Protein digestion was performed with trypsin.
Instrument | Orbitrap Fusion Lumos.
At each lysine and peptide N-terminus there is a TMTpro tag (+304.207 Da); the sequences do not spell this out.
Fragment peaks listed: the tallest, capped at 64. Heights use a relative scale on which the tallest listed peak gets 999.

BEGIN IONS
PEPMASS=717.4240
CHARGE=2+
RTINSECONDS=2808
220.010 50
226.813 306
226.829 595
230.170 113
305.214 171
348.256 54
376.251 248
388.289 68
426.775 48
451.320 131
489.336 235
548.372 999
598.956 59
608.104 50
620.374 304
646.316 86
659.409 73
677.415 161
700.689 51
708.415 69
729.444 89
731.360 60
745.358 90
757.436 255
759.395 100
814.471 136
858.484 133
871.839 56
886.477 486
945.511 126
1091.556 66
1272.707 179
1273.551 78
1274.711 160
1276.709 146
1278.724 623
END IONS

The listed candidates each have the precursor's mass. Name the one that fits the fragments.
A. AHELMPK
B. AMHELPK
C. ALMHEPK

ALMHEPK, labeled C.

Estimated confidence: very high, 99%
Peak assignments:
- intact tag, 305.214
- a1, 348.256
- b1, 376.251
- y1, 451.320
- b2, 489.336
- y2, 548.372
- b3, 620.374
- y3-H2O, 659.409
- y3, 677.415
- p-H2O 2+, 708.415
- a4, 729.444
- b4, 757.436
- y4, 814.471
- a5, 858.484
- b5, 886.477
- y5, 945.511